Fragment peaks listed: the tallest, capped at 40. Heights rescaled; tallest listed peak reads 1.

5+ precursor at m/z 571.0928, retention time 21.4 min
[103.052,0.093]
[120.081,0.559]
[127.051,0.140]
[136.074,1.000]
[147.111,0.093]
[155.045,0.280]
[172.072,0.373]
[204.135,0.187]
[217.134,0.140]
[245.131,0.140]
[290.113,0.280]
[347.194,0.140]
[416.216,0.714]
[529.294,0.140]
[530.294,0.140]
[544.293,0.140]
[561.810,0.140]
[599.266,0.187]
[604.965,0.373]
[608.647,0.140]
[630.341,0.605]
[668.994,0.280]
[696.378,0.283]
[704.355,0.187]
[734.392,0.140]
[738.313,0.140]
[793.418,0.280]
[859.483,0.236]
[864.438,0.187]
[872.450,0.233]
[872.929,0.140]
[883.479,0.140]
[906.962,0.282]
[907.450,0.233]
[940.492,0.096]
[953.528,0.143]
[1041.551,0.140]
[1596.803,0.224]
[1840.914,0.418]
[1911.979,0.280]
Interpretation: KGYYRLDKPYSEGSPAVFYTIPDGK - 90%
Modified residues: none
Formula: C133H195N31O39
Calculated mass: 2850.4228 Da
Mass error: +1.7 ppm
Share of listed intensity explained: 46%
Cleavages seen: 8 of 24
Peak labels: 120.081 F immonium, 136.074 Y immonium, 147.111 y(1), 204.135 y(2), 416.216 y(4), 529.294 y(5), 604.965 b(16)+++, 630.341 y(6), 793.418 y(7), 906.962 b(16)++, 940.492 y(8), 1911.979 b(17)

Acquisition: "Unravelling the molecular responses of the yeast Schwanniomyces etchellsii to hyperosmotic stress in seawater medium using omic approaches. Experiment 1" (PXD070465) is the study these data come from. Recorded for this sample: organism: Schwanniomyces etchellsii; strain: CECT 11406; material: yeast cells. The proteins were cleaved with trypsin. Acquisition instrument: TripleTOF 6600+.